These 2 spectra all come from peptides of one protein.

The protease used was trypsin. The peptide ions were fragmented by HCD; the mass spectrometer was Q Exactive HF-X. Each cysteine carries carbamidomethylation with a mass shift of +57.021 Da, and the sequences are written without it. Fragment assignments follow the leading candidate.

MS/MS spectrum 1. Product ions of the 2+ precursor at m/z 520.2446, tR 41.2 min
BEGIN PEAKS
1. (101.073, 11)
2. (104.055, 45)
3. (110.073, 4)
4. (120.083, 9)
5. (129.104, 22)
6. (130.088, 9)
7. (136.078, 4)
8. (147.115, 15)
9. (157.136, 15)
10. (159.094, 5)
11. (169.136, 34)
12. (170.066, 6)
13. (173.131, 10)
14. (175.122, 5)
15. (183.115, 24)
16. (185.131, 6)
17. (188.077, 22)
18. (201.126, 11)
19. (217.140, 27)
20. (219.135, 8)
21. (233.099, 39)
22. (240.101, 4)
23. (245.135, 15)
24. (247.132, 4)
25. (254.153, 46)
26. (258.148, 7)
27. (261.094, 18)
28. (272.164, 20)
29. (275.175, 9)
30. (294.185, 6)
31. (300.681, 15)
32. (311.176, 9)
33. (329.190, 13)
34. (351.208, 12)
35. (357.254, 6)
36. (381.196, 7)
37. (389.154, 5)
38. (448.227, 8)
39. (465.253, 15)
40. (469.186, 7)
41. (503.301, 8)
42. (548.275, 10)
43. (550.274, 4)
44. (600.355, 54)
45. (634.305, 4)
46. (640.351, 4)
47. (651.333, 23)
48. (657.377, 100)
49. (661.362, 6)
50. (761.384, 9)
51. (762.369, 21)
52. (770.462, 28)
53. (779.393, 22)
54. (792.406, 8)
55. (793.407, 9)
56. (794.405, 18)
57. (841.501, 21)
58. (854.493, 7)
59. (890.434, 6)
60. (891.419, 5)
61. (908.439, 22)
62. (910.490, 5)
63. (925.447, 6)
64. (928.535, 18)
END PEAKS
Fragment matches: {"y1": 147.115, "y2": 294.185, "y3": 351.208, "y4": 465.253, "y5": 651.333, "y6": 779.393, "y7": 908.439, "b2": 261.094, "b3": 389.154, "y1-H2O": 129.104, "y1-NH3": 130.088, "y4-NH3": 448.227, "y5-NH3": 634.305, "y6-NH3": 762.369, "y7-H2O": 890.434, "y7-NH3": 891.419, "a2": 233.099, "Imm-Q": 101.073, "Imm-M": 104.055, "Imm-F": 120.083, "Imm-W": 159.094}
Leading candidate: MEQWNGFK (secure, 99%)

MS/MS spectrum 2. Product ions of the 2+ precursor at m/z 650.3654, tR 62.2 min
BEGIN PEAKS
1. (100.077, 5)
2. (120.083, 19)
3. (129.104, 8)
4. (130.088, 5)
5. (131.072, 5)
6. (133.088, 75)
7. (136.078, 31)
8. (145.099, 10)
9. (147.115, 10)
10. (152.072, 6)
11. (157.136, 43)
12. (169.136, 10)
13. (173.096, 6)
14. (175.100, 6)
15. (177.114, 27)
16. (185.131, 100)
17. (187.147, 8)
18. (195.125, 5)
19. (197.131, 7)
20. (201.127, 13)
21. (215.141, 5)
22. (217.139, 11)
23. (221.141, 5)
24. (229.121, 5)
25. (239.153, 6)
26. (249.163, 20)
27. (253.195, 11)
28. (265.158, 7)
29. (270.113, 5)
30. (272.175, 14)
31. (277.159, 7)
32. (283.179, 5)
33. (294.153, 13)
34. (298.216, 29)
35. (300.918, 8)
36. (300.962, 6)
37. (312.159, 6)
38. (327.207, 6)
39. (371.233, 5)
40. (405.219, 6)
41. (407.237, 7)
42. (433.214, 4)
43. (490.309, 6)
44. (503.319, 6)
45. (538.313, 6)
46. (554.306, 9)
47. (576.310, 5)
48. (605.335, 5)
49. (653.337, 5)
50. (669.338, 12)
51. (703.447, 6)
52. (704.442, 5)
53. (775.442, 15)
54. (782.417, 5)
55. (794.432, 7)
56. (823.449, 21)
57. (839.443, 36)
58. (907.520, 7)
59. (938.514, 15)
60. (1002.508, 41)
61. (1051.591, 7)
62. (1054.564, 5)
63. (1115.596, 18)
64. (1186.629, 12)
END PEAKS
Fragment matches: {"y1": 147.115, "y2": 294.153, "y3": 407.237, "y4": 554.306, "y5": 669.338, "y6": 782.417, "y7": 839.443, "y8": 1002.508, "y9": 1115.596, "y10": 1186.629, "b2": 185.131, "b3": 298.216, "y1-H2O": 129.104, "y1-NH3": 130.088, "y4-CH4SO": 490.309, "y5-CH4SO": 605.335, "y7-CH4SO": 775.442, "y8-CH4SO": 938.514, "y9-CH4SO": 1051.591, "a2": 157.136, "internal ID-CO": 201.127, "internal ID": 229.121, "internal LY-CO": 249.163, "internal LY": 277.159, "internal ALYG": 405.219, "internal GIDF": 433.214, "Imm-F": 120.083, "Imm-Y": 136.078}
Leading candidate: IALYGIDFLM(+15.99)K (secure, 99%)

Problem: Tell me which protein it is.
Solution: Formate acetyltransferase (pflB, A0AAW8RFT6, Carnobacterium divergens).

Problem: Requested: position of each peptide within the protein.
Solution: MEQWNGFK (1-8), IALYGIDFLMK (177-187).

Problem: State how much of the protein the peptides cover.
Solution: 3% coverage, from 19 of 748 residues.